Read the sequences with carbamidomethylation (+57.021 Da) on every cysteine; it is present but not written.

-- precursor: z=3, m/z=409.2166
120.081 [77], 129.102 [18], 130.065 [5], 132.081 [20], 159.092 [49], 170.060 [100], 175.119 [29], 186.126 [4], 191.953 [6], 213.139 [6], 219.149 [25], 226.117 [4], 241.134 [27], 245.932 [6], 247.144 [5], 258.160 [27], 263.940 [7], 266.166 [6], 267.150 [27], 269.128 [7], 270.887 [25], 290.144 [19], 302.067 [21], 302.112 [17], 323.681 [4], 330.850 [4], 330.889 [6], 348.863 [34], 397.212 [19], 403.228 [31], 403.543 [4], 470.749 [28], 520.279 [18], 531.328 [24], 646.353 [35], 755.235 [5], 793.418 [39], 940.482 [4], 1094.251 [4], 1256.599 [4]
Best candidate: WVFFDKLDR
Confidence: high, 99%
Mods: none
Formula: C60H84N14O14
Monoisotopic mass: 1224.6291 Da
Precursor mass error: -1.0 ppm
Matched intensity: 55%
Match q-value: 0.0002
Interpreted peaks:
120.081: immonium F
159.092: immonium W
175.119: y1
219.149: int VF-CO
247.144: int VF
258.160: a2
266.166: y4 2+
290.144: y2
323.681: y5 2+
397.212: y6 2+
403.228: y3
403.543: p-NH3 3+
470.749: y7 2+
520.279: y8 2+
531.328: y4
646.353: y5
793.418: y6
940.482: y7

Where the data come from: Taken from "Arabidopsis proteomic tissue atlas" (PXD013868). Taxonomy: Arabidopsis thaliana. The sample: strain: Columbia-0; genotype: wild type. Protease: trypsin. Fragmentation by HCD; spectra measured on Q Exactive HF.